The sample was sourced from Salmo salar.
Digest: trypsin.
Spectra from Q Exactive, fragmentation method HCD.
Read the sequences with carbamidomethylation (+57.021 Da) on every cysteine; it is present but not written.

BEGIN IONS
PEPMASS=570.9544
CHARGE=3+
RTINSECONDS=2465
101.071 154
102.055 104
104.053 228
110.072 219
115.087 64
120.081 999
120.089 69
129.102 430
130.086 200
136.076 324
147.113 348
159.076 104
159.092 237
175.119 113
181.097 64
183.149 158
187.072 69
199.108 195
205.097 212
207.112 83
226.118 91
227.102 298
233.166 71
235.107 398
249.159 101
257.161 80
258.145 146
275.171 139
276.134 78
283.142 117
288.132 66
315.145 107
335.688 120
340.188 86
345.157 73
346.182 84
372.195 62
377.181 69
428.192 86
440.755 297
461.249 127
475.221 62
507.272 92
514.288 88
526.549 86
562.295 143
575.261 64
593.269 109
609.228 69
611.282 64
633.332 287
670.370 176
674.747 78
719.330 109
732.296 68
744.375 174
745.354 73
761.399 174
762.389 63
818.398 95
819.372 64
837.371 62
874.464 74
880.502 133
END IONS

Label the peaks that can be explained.
147.113 y1, 275.171 y2, 461.249 y3, 562.295 y4, 633.332 y5, 761.399 y6, 874.464 y7, 205.097 b2, 276.134 b3, 611.282 b6, 837.371 b8, 129.102 y1-H2O, 130.086 y1-NH3, 257.161 y2-H2O, 258.145 y2-NH3, 744.375 y6-NH3, 372.195 y6-H2O^2+, 345.157 b4-H2O, 593.269 b6-H2O, 819.372 b8-H2O, 340.188 int(PEI), 475.221 int(FTPE), 101.071 imm Q, 102.055 imm E, 120.081 imm F, 159.092 imm W

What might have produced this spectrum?
* FGASFTPEIQATWQK, probability 0.99

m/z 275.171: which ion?
m/z 275.171 represents y2, namely the last 2 residues (QK), charge 1+.

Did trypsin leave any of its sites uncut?
It has none.